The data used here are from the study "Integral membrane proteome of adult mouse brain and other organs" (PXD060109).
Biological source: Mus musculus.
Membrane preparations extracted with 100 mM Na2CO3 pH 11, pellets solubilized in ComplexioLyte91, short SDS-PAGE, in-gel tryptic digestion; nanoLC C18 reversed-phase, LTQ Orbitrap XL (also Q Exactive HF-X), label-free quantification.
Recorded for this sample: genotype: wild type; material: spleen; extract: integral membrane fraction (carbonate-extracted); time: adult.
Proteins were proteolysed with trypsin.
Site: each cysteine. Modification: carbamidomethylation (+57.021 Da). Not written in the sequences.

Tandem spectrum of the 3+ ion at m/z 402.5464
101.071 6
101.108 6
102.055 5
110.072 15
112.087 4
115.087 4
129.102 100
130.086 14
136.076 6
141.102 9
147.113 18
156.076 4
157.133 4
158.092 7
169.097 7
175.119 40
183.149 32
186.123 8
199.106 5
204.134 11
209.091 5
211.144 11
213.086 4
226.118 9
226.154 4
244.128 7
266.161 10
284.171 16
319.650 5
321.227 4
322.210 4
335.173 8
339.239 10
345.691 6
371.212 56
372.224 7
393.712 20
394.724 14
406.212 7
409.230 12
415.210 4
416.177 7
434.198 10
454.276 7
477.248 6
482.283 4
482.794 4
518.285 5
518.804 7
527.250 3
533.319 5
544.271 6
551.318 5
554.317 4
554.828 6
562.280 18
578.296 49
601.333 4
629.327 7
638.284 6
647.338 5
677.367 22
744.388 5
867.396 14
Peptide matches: {"KPLPDQQDHK": "very strong"}
Molecular formula: C52H84N16O17
Theoretical neutral mass: 1204.6200 Da
Explained intensity: 34%
Taxon: Mus musculus
Precursor neutral mass: 1204.617 Da
Marked peaks: y1 = 147.11, y2 = 284.17, y4 = 527.25, y7 = 867.40, y7^2+ = 434.20, b2 = 226.15, b3 = 339.24, b5 = 551.32, y1-H2O = 129.10, y1-NH3 = 130.09, y2-H2O = 266.16, y5-NH3 = 638.28, y5-NH3^2+ = 319.65, b3-H2O = 321.23, b3-NH3 = 322.21, a1 = 101.11, immonium Q = 101.07, immonium H = 110.07